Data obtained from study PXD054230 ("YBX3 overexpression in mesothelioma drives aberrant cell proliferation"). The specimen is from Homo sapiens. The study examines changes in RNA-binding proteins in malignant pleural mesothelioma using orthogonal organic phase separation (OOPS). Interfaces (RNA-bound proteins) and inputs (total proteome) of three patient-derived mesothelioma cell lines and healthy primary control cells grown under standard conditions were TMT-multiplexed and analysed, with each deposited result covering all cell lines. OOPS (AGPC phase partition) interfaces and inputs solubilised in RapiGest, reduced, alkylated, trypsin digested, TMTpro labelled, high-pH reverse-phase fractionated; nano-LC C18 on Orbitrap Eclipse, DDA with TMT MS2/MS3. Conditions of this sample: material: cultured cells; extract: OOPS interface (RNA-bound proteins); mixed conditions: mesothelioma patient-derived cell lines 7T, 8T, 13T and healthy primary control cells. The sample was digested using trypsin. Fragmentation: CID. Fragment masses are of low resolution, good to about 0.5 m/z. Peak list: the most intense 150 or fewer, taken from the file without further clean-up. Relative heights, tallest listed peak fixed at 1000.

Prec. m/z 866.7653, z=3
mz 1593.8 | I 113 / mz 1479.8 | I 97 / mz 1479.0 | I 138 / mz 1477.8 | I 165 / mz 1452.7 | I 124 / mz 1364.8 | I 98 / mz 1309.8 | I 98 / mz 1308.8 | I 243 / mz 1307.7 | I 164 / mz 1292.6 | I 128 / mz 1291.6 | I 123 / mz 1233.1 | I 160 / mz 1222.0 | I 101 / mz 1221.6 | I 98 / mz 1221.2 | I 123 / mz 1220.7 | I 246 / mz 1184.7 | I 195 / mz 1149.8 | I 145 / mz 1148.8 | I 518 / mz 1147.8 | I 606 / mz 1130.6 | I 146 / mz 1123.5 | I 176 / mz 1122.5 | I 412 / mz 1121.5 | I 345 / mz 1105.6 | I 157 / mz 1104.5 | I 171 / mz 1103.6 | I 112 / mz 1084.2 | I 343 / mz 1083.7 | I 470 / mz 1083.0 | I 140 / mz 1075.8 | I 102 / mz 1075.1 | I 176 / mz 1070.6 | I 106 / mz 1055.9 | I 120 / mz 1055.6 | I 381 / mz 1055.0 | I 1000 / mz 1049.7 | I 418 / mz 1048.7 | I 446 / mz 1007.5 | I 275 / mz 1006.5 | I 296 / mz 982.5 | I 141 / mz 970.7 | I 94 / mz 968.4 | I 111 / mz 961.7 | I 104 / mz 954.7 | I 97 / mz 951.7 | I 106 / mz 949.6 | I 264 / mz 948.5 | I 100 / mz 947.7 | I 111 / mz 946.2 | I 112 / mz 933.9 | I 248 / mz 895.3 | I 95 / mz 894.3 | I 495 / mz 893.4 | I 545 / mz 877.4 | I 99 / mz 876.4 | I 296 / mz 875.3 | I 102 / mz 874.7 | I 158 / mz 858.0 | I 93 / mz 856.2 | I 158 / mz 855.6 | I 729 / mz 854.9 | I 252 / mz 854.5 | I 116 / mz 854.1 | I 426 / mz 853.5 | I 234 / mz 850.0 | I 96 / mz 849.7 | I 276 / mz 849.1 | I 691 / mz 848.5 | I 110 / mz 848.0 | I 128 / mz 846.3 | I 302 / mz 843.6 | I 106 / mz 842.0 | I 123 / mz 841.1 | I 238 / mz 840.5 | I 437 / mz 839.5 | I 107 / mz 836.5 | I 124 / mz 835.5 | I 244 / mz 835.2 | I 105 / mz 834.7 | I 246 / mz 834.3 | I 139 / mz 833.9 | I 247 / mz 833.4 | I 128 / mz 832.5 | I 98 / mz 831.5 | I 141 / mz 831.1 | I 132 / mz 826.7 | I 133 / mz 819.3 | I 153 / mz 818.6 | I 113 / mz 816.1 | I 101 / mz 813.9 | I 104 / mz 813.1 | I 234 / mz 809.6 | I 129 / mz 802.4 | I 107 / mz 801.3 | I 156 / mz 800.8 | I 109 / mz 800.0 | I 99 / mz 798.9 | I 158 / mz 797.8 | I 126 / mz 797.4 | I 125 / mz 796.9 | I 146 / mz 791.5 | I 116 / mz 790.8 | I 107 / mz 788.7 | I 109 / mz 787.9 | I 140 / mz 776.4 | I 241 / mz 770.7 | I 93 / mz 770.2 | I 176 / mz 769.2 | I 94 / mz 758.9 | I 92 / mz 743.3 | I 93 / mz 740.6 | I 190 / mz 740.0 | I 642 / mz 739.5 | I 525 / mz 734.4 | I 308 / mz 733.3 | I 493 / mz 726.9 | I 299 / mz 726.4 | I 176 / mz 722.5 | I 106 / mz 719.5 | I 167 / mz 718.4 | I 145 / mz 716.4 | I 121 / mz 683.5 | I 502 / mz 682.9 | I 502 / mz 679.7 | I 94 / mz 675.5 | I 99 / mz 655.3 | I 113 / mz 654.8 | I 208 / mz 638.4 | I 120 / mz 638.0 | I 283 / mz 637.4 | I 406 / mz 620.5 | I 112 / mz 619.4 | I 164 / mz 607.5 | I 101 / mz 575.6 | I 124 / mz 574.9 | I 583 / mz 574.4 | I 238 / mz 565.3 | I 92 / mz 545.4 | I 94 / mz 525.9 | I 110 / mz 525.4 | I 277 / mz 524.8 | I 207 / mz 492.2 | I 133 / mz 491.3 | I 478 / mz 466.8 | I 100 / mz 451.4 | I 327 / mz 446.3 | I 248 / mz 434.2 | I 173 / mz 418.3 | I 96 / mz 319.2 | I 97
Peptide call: [TMTpro]-ITSLTEVVC[Carbamidomethyl]GLDLC[Carbamidomethyl]NQGN[Deamidated]SGR
Match probability: 85%
Other possibilities: something else (confidence 15%)
Theoretical neutral mass: 2597.2750 Da | Error: -0.4 ppm | Share of listed intensity explained: 27% | Bond coverage: 15 of 20 | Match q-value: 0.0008 | Organism: Homo sapiens
Marked peaks: 319.2 (y3 +SGR); 434.2 (y4 +N[Deamidated]); 491.3 (y5 +G); 619.4 (y6 +Q); 733.3 (y7 +N); 893.4 (y8 +C[Carbamidomethyl]); 1006.5 (y9 +L); 1121.5 (y10 +D); 1291.6 (y12 +GL); 726.4 (y13^2 +C[Carbamidomethyl]); 418.3 (b1 +[TMTpro]-I); 719.5 (b4 +TSL); 949.6 (b6 +TE); 1048.7 (b7 +V); 1147.8 (b8 +V); 1307.7 (b9 +C[Carbamidomethyl]); 1364.8 (b10 +G); 682.9 (b10^2); 1477.8 (b11 +L); 739.5 (b11^2); 796.9 (b12^2 +D); 853.5 (b13^2 +L); 1055.0 (b16^2 +C[Carbamidomethyl]NQ); 716.4 (y7-NH3); 876.4 (y8-NH3); 492.2 (y5 isotope); 877.4 (y8-NH3 isotope); 1148.8 (b8 isotope); 1479.0 (b11 isotope)